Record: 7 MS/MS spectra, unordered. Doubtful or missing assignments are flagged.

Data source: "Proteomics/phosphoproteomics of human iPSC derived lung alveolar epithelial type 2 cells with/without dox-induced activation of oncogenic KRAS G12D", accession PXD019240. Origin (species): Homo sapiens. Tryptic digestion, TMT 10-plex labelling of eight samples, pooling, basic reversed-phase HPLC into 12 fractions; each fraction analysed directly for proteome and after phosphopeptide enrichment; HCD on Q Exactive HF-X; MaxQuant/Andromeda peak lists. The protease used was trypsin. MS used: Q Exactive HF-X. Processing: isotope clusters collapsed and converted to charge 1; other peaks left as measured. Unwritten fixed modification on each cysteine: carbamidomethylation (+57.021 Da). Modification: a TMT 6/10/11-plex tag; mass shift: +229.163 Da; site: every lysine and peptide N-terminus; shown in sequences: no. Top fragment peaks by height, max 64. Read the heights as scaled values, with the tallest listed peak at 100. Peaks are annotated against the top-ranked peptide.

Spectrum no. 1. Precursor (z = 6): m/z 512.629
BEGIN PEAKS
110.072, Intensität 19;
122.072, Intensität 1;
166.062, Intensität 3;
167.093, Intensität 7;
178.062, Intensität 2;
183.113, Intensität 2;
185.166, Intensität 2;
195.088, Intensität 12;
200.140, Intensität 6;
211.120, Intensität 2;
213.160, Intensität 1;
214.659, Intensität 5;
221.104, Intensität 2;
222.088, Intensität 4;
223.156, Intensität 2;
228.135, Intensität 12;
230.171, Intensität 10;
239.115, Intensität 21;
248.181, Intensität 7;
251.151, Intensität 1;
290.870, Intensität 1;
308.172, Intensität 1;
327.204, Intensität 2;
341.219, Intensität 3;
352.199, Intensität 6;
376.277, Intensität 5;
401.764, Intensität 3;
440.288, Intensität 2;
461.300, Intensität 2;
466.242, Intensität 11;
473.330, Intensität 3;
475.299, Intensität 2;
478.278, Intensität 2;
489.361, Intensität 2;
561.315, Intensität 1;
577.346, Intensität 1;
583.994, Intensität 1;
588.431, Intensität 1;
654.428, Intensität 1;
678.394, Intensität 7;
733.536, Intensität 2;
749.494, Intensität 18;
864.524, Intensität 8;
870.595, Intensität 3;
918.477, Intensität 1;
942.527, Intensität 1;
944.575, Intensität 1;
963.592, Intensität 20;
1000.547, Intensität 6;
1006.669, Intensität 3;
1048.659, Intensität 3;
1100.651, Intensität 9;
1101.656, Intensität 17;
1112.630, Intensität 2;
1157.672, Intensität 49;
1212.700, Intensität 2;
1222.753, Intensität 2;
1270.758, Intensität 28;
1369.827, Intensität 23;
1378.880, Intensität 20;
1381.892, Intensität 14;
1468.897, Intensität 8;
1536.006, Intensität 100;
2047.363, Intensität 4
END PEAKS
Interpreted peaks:
  376.277 y1 +K
  733.536 y2 +K
  870.595 y3 +H
  290.870 y3+++
  918.477 b6
  110.072 imm. H
  230.171 intact tag
Candidate: GTHQHQVELIERDEVSLHKK
Certainty: 0.60

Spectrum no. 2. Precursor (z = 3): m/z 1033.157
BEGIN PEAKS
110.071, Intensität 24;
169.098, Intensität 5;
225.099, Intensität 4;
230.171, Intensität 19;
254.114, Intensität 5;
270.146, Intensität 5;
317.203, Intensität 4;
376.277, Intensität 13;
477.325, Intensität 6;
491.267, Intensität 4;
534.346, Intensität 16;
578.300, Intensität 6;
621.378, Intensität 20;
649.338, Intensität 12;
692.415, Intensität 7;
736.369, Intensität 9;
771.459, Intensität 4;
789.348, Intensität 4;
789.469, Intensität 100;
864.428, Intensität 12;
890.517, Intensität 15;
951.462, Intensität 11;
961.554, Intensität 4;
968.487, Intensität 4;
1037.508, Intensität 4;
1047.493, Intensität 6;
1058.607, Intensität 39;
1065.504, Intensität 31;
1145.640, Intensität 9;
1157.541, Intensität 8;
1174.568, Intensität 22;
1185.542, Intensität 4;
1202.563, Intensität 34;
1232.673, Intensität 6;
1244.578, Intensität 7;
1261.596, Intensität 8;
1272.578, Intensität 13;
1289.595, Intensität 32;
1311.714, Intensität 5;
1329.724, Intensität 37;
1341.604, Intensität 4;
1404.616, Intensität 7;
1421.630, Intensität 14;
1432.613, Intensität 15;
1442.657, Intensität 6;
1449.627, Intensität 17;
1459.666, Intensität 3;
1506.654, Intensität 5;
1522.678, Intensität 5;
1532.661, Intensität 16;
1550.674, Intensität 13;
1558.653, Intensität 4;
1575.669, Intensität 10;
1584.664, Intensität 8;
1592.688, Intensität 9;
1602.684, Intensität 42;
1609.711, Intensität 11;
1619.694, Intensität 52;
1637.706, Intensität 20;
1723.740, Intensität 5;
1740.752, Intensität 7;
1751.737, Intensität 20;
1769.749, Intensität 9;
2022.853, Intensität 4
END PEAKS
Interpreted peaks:
  376.277 y1 +K
  477.325 y2 +T
  534.346 y3 +G
  621.378 y4 +S
  692.415 y5 +A
  789.469 y6 +P
  890.517 y7 +T
  961.554 y8 +A
  1058.607 y9 +P
  1145.640 y10 +S
  1232.673 y11 +S
  1329.724 y12 +P
  317.203 b1 +S
  491.267 b3 +SS
  578.300 b4 +S
  649.338 b5 +A
  736.369 b6 +S
  864.428 b7 +Q
  951.462 b8 +S
  1065.504 b9 +N
  1202.563 b10 +H
  1289.595 b11 +S
  1449.627 b12 +C
  1550.674 b13 +T
  1637.706 b14 +S
  771.459 y6-H2O
  1311.714 y12-H2O
  1047.493 b9-H2O
  1185.542 b10-NH3
  1272.578 b11-NH3
  1532.661 b13-H2O
  1619.694 b14-H2O
  2022.853 b18-NH3
  1037.508 a9
  1174.568 a10
  1261.596 a11
  1421.630 a12
  1522.678 a13
  1609.711 a14
  169.098 int. PA
  225.099 int. HS
  270.146 int. PAT
  110.071 imm. H
  230.171 intact tag
Candidate: SSSSASQSNHSCTSMPSSPATPASGTK
Certainty: 0.99
Cleavages seen: 25 of 26

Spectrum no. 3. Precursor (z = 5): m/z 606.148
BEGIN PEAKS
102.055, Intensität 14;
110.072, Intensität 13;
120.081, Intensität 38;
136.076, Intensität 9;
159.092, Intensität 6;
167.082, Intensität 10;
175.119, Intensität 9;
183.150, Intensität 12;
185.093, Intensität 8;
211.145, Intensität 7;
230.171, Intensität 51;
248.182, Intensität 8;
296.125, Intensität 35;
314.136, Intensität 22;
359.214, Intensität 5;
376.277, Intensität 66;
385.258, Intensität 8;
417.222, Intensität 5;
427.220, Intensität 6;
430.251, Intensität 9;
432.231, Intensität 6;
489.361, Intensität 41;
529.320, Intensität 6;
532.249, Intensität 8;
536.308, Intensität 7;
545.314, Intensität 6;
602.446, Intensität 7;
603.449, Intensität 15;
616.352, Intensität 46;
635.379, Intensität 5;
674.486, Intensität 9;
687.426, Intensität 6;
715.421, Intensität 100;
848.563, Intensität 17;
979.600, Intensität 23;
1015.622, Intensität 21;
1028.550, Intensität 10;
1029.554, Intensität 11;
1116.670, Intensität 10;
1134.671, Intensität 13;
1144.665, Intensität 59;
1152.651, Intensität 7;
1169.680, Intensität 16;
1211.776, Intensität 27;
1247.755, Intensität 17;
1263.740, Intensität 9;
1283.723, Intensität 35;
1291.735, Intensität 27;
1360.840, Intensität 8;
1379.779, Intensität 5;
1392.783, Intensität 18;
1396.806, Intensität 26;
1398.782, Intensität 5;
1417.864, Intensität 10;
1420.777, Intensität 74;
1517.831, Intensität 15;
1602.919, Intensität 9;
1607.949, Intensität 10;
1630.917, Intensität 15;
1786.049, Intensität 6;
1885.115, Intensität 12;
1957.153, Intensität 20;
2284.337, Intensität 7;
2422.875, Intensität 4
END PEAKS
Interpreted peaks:
  175.119 y1 +R
  417.222 y3 +QN
  532.249 y4 +D
  1786.049 b13
  1885.115 b14 +V
  110.072 imm. H
  120.081 imm. F
  136.076 imm. Y
  230.171 intact tag
Candidate: VAYVSFGPHAGKLVAIVDVIDQNR
Certainty: 0.55
Also possible: PNKPKPCGLCNQFGHEVK, probability 0.05

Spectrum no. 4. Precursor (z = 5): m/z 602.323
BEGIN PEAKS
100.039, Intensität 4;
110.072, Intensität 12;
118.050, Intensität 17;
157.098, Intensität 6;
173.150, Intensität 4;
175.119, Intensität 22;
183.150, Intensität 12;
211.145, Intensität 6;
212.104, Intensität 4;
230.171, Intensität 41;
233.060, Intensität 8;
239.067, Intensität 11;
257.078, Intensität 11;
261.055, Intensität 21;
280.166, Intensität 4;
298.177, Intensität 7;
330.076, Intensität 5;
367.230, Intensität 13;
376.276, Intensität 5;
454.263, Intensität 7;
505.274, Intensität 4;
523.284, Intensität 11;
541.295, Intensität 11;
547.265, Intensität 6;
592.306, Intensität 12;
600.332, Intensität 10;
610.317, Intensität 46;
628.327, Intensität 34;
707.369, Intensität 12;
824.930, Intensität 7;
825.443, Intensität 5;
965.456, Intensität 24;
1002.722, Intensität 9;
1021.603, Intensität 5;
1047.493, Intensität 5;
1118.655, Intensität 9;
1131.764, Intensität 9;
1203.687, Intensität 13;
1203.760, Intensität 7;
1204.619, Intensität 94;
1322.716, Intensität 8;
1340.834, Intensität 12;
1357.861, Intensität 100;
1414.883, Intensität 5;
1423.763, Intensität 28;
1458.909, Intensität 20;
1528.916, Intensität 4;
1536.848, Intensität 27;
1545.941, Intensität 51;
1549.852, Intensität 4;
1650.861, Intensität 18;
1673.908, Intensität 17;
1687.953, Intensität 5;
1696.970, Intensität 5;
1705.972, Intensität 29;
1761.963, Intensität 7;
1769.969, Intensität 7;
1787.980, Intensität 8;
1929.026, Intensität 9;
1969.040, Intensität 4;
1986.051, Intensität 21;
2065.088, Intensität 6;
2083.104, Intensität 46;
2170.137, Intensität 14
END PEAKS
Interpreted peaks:
  175.119 y1 +R
  965.456 y9
  1322.716 y10 +K
  1423.763 y11 +T
  1536.848 y12 +L
  1673.908 y13 +H
  1929.026 y16 +GPT
  1986.051 y17 +G
  2083.104 y18 +P
  2170.137 y19 +S
  367.230 b1 +H
  454.263 b2 +S
  541.295 b3 +S
  628.327 b4 +S
  1969.040 y17-NH3
  2065.088 y18-H2O
  523.284 b3-H2O
  610.317 b4-H2O
  707.369 b5-H2O
  600.332 a4
  212.104 int. PGG
  280.166 int. SPL-H2O
  298.177 int. SPL
  547.265 int. PGGPTH
  110.072 imm. H
  230.171 intact tag
Candidate: HSSSPLSPGGPTHLTKPTTTSSSER
Certainty: 0.99
Cleavages seen: 14 of 24

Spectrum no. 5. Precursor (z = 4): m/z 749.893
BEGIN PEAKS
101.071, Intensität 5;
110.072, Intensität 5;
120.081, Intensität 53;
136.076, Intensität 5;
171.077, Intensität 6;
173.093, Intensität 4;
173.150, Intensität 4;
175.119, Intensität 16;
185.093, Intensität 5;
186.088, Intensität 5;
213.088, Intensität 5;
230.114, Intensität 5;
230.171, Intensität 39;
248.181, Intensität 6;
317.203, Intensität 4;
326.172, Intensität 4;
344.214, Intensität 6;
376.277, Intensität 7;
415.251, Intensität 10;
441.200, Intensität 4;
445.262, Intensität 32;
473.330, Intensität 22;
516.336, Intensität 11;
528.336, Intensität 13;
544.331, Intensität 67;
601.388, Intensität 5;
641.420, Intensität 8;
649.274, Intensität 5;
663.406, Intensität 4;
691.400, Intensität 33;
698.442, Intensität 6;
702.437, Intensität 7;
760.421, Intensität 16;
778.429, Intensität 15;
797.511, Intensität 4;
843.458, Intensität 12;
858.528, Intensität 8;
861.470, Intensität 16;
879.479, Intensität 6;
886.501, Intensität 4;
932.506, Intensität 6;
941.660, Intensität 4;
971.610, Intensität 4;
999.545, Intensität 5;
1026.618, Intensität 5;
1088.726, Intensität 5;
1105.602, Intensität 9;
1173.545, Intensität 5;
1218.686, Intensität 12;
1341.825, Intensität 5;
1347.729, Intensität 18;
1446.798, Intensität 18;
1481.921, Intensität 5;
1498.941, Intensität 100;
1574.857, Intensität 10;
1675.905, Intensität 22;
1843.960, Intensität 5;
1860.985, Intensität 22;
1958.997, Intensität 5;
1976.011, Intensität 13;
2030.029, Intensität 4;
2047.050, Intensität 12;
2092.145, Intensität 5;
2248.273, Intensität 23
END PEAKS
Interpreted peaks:
  175.119 y1 +R
  649.274 y5
  1105.602 y7 +KV
  1218.686 y8 +I
  1347.729 y9 +E
  1446.798 y10 +V
  1574.857 y11 +Q
  1675.905 y12 +T
  1860.985 y14 +GQ
  1976.011 y15 +D
  2047.050 y16 +A
  317.203 b1 +S
  445.262 b2 +Q
  544.331 b3 +V
  691.400 b4 +F
  778.429 b5 +S
  879.479 b6 +T
  1843.960 y14-NH3
  1958.997 y15-NH3
  2030.029 y16-NH3
  760.421 b5-H2O
  861.470 b6-H2O
  932.506 b7-H2O
  516.336 a3
  663.406 a4
  173.093 int. TA
  186.088 int. GQ
  230.114 int. QT
  101.071 imm. Q
  120.081 imm. F
  230.171 intact tag
Candidate: SQVFSTAADGQTQVEIKVCQGER
Certainty: 0.99
Cleavages seen: 17 of 22

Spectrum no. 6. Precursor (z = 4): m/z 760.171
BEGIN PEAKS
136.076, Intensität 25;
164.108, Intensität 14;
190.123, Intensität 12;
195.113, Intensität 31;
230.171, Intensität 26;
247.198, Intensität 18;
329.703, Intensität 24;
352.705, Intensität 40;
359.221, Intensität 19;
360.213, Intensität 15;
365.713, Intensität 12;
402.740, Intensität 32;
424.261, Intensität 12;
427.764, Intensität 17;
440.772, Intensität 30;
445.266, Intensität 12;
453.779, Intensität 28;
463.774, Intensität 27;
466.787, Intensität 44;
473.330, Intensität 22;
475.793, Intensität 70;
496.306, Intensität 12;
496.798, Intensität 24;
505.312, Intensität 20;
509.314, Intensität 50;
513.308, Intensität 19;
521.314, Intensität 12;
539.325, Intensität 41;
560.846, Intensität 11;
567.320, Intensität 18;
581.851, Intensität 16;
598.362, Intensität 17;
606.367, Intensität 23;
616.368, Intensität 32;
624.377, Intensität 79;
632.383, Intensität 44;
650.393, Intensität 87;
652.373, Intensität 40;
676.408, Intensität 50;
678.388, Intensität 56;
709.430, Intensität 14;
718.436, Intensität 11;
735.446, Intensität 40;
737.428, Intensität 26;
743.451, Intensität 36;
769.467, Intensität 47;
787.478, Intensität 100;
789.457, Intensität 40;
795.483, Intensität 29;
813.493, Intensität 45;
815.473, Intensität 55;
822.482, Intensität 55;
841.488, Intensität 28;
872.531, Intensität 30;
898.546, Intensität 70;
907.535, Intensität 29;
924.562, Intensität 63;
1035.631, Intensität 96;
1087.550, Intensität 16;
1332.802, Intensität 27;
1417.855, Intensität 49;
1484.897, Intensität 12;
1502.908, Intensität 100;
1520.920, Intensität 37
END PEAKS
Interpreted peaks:
  473.330 y2 +PK
  616.368 b3 +SWL
  1087.550 b8
  650.393 y7-NH3++
  598.362 b3-H2O
  136.076 imm. Y
  230.171 intact tag
Candidate: SWLPMGADYIIMNYSVKHPK
Certainty: 0.60

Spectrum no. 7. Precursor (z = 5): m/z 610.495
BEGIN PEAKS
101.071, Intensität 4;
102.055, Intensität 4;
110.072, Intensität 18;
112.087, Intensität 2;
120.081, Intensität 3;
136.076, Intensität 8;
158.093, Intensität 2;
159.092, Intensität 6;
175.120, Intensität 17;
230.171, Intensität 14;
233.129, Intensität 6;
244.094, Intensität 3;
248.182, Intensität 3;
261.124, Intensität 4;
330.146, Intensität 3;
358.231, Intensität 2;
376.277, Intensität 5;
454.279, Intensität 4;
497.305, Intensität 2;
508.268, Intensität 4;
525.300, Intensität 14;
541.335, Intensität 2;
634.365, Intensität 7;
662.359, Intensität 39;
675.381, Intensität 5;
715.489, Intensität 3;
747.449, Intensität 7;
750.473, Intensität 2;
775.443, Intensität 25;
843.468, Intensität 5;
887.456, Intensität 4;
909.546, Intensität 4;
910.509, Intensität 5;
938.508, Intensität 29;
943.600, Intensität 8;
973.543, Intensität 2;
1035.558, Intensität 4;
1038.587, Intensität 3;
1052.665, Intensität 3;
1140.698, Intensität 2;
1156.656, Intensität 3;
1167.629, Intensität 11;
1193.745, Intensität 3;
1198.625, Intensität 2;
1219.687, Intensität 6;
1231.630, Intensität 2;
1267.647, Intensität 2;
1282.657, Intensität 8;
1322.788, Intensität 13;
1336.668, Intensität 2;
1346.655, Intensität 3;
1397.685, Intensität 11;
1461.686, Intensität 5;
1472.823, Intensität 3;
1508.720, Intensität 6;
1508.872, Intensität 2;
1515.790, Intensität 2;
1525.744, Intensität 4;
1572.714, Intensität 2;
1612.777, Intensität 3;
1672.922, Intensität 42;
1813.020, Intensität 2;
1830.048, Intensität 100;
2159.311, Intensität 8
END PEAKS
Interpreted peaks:
  175.120 y1 +R
  973.543 y7
  1231.630 y9 +EE
  1346.655 y10 +D
  1461.686 y11 +D
  525.300 b3 +ASH
  662.359 b4 +H
  775.443 b5 +I
  938.508 b6 +Y
  1035.558 b7 +P
  1198.625 b8 +Y
  158.093 y1-NH3
  454.279 y4-CH4SO
  909.546 y7-CH4SO
  1038.587 y8-CH4SO
  1167.629 y9-CH4SO
  1282.657 y10-CH4SO
  1397.685 y11-CH4SO
  1525.744 y12-CH4SO
  1572.714 y12-NH3
  1612.777 y13-CH4SO
  1267.647 b9-H2O
  497.305 a3
  634.365 a4
  747.449 a5
  910.509 a6
  101.071 imm. Q
  102.055 imm. E
  110.072 imm. H
  112.087 imm. R-NH3
  136.076 imm. Y
  159.092 imm. W
  230.171 intact tag
Candidate: ASHHIYPYSSSQDDEEWLRPVM[+15.9949]R
Certainty: 0.98
Cleavages seen: 11 of 22